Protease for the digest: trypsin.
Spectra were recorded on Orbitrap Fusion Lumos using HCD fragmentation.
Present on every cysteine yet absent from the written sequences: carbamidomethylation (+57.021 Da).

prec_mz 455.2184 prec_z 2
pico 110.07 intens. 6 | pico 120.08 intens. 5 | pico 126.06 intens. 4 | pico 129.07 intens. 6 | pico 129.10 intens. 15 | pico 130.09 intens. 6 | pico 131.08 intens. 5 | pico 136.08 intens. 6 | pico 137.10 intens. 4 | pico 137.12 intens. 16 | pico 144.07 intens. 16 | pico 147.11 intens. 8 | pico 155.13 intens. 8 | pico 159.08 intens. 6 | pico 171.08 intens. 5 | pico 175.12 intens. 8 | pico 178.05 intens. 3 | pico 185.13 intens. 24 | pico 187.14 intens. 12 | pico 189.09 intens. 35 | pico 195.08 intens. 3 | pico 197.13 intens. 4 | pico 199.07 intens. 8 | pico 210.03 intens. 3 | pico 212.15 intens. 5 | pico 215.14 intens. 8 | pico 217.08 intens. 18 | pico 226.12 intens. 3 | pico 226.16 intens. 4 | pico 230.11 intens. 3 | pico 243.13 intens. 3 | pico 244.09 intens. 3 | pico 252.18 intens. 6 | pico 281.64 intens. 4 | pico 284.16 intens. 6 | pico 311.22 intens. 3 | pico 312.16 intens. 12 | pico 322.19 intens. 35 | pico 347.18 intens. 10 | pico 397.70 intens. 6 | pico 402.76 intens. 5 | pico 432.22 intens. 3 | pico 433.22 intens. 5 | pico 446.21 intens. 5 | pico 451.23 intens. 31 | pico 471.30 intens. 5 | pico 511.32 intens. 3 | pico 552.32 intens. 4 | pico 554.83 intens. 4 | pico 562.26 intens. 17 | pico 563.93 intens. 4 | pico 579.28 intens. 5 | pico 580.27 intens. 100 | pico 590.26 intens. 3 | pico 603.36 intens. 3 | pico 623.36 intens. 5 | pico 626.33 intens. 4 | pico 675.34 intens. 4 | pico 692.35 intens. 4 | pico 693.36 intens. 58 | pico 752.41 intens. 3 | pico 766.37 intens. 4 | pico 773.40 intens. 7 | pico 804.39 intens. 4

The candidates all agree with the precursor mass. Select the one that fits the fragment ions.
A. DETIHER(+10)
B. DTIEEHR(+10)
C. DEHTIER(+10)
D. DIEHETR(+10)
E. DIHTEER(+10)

B. Matches among the b and y ions: 3 for A, 8 for B, 2 for C, 2 for D and 2 for E.

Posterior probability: 99%
Interpreted peaks:
mz,ion
185.13,y1+
322.19,y2+
451.23,y3+
580.27,y4+
693.36,y5+
347.18,y5++
397.70,y6++
217.08,b2+
433.22,y3-H2O+
562.26,y4-H2O+
281.64,y4-H2O++
675.34,y5-H2O+
199.07,b2-H2O+
312.16,b3-H2O+
189.09,a2+
446.21,p-H2O++
187.14,int. TI-CO
197.13,int. TI-H2O
215.14,int. TI
243.13,int. IE
110.07,imm. H